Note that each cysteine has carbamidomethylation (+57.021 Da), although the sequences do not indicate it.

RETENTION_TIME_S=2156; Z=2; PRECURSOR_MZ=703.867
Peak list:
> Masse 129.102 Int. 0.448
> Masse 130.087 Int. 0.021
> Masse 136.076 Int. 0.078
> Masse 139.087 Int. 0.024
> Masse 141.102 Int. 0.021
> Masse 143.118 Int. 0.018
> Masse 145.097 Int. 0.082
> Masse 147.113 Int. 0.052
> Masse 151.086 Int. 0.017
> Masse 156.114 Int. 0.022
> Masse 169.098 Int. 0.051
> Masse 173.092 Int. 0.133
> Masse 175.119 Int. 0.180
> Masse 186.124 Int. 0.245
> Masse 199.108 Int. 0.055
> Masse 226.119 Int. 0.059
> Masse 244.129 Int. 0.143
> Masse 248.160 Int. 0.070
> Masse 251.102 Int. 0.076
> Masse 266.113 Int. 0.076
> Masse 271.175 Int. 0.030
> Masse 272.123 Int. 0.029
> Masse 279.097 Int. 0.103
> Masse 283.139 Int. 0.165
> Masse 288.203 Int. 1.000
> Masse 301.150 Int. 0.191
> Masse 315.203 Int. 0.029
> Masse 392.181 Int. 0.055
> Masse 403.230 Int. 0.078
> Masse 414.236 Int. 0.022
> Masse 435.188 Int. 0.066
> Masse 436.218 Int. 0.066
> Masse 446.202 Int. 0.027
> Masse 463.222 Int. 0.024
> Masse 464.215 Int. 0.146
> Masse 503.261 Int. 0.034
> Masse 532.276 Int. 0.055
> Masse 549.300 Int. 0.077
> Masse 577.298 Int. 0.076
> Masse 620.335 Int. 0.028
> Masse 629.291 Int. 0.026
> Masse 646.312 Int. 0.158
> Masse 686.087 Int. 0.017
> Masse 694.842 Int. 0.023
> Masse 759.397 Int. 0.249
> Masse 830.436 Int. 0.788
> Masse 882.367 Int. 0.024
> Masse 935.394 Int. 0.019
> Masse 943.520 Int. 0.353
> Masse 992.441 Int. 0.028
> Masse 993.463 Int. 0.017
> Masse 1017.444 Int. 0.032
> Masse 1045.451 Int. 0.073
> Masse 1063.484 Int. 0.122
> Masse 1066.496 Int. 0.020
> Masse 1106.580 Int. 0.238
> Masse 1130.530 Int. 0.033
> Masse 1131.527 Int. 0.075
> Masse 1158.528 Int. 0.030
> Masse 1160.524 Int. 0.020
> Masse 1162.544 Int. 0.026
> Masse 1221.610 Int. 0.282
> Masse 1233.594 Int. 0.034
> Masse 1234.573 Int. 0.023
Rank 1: GKDYIALNEDLR 70%; or GKDYLALNEDLR 30%
Marked peaks (top candidate): immonium Y (136.08), b2-NH3 (169.10), y1 (175.12), b2 (186.12), internal-KD (244.13), internal-DY-CO (251.10), y2-NH3 (271.18), internal-DY (279.10), b3-H2O (283.14), y2 (288.20), b3 (301.15), internal-DYI (392.18), y3 (403.23), a4 (436.22), b4-H2O (446.20), internal-DYIA (463.22), b4 (464.22), y4 (532.28), a5 (549.30), b5 (577.30), y5-NH3 (629.29), y5 (646.31), y6 (759.40), y7 (830.44), y8 (943.52), y9 (1106.58), y10 (1221.61)

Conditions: Organism: Homo sapiens. Fragmentation = HCD.